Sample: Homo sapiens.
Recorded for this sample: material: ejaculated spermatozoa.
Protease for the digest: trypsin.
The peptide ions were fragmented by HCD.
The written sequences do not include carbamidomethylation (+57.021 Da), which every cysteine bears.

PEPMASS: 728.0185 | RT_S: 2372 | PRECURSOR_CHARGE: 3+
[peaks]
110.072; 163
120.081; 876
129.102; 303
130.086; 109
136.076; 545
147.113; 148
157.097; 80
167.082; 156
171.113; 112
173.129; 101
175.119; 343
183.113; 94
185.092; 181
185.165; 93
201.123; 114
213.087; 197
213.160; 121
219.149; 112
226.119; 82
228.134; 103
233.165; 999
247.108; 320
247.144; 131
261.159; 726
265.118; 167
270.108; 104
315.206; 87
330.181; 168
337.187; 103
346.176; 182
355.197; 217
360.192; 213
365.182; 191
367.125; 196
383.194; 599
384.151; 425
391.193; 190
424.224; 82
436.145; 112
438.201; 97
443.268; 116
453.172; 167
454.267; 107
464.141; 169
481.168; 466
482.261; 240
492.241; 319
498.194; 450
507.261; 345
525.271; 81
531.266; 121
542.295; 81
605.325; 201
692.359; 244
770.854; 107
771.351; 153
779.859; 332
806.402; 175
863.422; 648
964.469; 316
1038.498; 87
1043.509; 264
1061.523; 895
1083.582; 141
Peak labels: y1 = 175.119; y3 = 391.193; y4 = 492.241; y5 = 605.325; y6 = 692.359; y7 = 806.402; y8 = 863.422; y9 = 964.469; y10 = 1061.523; y10^2 = 531.266; y15^2 = 779.859; b2 = 261.159; b3 = 424.224; b4 = 525.271; y10-H2O = 1043.509; y15-H2O^2 = 770.854; y15-NH3^2 = 771.351; b4-H2O = 507.261; a2 = 233.165; internal-TV-CO = 173.129; internal-TV-H2O = 183.113; internal-PN(deam)-CO = 185.092; internal-TV = 201.123; internal-PN(deam) = 213.087; internal-YT-H2O = 247.108; internal-YT = 265.118; internal-PN(deam)G = 270.108; internal-PN(deam)GN = 384.151; internal-PN(deam)GNN = 498.194; immonium F = 120.081; immonium Y = 136.076
Candidate: FLYTVPN(deam)GNNPTGNSLTSER
How sure: moderate, 75%
Lower-ranked matches: FLYTVPNGNN(deam)PTGNSLTSER, very low, 15%; FLYTVPNGN(deam)NPTGNSLTSER, very low, 10%
From protein: Kynurenine/alpha-aminoadipate aminotransferase, mitochondrial (AADAT, Q8N5Z0) | Species: Homo sapiens | Neutral mass: 2181.034 Da